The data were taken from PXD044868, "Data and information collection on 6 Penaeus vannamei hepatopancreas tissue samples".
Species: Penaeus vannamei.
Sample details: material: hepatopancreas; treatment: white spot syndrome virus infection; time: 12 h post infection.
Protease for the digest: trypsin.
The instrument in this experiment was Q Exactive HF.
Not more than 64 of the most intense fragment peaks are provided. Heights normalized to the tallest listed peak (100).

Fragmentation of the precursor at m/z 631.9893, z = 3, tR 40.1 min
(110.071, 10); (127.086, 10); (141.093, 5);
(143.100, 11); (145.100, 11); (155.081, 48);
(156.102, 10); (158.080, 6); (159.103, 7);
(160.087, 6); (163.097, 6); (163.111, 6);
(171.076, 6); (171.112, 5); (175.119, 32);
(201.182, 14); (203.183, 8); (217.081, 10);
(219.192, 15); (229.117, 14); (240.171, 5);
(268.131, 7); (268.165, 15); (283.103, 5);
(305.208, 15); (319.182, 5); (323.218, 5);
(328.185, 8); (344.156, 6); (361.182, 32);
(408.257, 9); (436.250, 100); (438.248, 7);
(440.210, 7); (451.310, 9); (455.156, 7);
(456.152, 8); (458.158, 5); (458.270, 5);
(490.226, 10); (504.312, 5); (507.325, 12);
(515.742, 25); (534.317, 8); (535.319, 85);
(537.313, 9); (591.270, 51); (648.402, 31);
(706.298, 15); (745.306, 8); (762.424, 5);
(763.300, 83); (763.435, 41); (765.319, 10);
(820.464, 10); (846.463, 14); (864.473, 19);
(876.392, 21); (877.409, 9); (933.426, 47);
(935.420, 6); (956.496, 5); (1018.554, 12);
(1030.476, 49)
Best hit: (itraq8)-MVIDTPGLGDTEGER
Assignment confidence: very strong
Competing matches: none found
PTMs: an iTRAQ 8-plex tag on the N-terminus; Molecular formula: C72[13C]7H132N21[15N]O29S; Error: +0.2 ppm; Bond coverage: 12 of 14; Neutral mass: 1892.946 Da; Termini: one end was not made by the enzyme; Order not fixed by the main ion series: L8-G9, G13-E14
Ions assigned: 127.086 = PG-28 internal, 155.081 = PG internal, 171.112 = GL internal, 175.119 = y1, 217.081 = DT internal, 229.117 = ID internal, 268.165 = PGL internal, 328.185 = VID internal, 344.156 = y3-17, 361.182 = y3, 408.257 = a1, 436.250 = b1, 440.210 = PGLGD internal, 490.226 = y4, 507.325 = a2, 515.742 = y10(2+), 535.319 = b2, 591.270 = y5, 648.402 = b3, 706.298 = y6, 745.306 = y7-18, 763.435 = b4, 846.463 = b5-18, 864.473 = b5, 876.392 = y8, 933.426 = y9, 1018.554 = b7, 1030.476 = y10